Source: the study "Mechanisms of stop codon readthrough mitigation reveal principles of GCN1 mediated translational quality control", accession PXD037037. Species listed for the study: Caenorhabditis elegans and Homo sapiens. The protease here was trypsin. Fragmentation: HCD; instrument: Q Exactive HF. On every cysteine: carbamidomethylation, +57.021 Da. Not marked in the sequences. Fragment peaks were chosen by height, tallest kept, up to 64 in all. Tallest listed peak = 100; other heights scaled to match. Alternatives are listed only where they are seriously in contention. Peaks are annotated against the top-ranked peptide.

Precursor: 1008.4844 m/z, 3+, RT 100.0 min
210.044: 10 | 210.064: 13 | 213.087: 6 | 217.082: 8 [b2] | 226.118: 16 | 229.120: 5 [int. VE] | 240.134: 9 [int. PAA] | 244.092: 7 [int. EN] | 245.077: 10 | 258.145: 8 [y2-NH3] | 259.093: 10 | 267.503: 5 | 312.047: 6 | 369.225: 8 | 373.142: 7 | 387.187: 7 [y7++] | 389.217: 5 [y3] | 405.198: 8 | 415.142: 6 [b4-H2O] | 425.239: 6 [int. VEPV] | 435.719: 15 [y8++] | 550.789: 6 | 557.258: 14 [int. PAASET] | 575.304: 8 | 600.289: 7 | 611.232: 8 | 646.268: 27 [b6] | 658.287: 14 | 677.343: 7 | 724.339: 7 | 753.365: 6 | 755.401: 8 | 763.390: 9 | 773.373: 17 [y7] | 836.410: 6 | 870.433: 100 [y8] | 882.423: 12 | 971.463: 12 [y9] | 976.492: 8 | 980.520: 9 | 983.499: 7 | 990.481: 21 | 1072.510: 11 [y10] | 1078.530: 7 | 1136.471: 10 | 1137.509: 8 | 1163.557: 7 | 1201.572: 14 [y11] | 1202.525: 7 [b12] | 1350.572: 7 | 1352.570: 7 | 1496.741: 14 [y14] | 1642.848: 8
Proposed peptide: SESENVPAASETPVEPVVETTPPASENQK
Conf.: 90%
Error: +1.9 ppm | Matched intensity: 50% | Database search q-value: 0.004 | Measured neutral mass: 3022.431 Da | Order taken from the database: S1-E2, S3-V6, P7-T12, P13-E15, P16-V18, P23-E26, N27-K29